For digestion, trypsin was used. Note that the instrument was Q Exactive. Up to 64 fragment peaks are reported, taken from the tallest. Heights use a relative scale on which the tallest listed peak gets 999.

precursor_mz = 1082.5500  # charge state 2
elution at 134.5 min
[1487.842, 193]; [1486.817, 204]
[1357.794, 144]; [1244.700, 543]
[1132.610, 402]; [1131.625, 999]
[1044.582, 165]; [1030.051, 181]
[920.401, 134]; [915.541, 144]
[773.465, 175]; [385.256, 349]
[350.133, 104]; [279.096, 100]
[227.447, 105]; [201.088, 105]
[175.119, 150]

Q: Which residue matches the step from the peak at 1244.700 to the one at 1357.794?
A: The spacing comes out at 113.094. That corresponds to leucine or isoleucine (L/I), residue mass 113.084.

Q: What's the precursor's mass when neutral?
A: Computed: 2163.085 Da. Method: (m/z − 1.00728) × 2.

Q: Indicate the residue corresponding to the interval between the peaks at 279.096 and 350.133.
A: The difference is 71.037, which corresponds to alanine (A), residue mass 71.037.

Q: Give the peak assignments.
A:
175.119: y1 +R
385.256: y3 +PI
773.465: y7
915.541: y9 +AA
1044.582: y10 +E
1131.625: y11 +S
1244.700: y12 +I
1357.794: y13 +L
1486.817: y14 +E
279.096: b2 +YD
350.133: b3 +A
920.401: b8
201.088: internal AE

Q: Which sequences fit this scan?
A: {"YDAEAQELISEAAGLAFPIR": 0.99}